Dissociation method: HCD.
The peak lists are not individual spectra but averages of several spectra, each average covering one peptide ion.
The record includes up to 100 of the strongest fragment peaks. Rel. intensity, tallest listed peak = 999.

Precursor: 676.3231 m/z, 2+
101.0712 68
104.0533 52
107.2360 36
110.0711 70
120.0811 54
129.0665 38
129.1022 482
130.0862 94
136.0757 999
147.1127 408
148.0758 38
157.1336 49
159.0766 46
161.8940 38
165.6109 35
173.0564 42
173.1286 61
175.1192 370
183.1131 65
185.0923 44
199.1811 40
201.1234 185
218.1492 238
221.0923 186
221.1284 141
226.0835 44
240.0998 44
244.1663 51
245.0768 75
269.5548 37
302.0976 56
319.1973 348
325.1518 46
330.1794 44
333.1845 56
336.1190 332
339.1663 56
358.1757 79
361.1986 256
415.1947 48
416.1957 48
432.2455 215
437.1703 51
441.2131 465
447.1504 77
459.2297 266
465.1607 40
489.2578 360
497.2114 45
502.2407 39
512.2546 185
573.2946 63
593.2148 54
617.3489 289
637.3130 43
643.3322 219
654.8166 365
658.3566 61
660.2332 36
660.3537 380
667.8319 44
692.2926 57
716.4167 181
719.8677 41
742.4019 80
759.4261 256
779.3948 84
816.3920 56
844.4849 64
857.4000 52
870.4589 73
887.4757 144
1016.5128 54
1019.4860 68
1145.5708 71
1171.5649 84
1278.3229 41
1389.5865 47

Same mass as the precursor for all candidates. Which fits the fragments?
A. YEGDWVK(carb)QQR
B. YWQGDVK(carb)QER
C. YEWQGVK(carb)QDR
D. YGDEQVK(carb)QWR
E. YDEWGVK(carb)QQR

Chosen: D (YGDEQVK(carb)QWR). Counting the matched b and y ions gives 3 for A, 1 for B, 1 for C, 11 for D and 1 for E.

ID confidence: very high, 99%
Fragment ions:
101.0712 → immonium Q
136.0757 → immonium Y
175.1192 → y1
221.0923 → b2
302.0976 → internal GDE
336.1190 → b3
361.1986 → y2
437.1703 → a4
447.1504 → b4-H2O
465.1607 → b4
489.2578 → y3
593.2148 → b5
643.3322 → y4-NH3
660.3537 → y4
692.2926 → b6
742.4019 → y5-NH3
759.4261 → y5
870.4589 → y6-NH3
887.4757 → y6